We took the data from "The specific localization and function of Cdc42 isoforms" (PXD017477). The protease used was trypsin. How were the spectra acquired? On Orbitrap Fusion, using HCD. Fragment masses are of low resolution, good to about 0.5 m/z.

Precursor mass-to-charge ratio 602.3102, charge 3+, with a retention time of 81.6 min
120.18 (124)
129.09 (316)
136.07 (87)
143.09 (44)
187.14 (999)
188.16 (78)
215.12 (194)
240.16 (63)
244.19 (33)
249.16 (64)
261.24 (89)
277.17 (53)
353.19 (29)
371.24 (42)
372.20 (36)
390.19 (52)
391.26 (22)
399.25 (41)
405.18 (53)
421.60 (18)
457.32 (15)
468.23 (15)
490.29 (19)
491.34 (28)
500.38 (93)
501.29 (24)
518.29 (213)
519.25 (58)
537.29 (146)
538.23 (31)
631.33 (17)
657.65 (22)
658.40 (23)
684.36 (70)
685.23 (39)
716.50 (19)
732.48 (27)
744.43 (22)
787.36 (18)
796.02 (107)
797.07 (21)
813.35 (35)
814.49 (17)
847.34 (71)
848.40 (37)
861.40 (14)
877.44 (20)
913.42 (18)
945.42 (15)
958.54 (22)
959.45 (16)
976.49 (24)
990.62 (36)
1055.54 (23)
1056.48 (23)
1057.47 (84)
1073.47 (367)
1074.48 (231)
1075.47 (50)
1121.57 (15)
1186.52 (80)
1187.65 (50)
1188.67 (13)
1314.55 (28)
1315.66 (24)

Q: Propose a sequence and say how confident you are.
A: TLFEKLPEYFFENK 0.99

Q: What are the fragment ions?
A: 261.24: y2 +NK, 390.19: y3 +E, 537.29: y4 +F, 684.36: y5 +F, 847.34: y6 +Y, 976.49: y7 +E, 1073.47: y8 +P, 1186.52: y9 +L, 1314.55: y10 +K, 796.02: y12^2 +FE, 215.12: b2 +TL, 491.34: b4 +FE, 732.48: b6 +KL, 958.54: b8 +PE, 1121.57: b9 +Y, 129.09: y1-H2O, 244.19: y2-NH3, 1055.54: y8-H2O, 1056.48: y8-NH3, 187.14: a2, 120.18: F immonium, 136.07: Y immonium, 538.23: y4 M+1, 685.23: y5 M+1, 848.40: y6 M+1, 959.45: b8 M+1, 1074.48: y8 M+1, 1187.65: y9 M+1, 1315.66: y10 M+1

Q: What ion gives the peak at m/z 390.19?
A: m/z 390.19 is labelled y3, which refers to the last 3 residues (ENK), charge 1+.

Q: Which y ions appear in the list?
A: y2, y3, y4, y5, y6, y7, y8, y9, y10 and y12.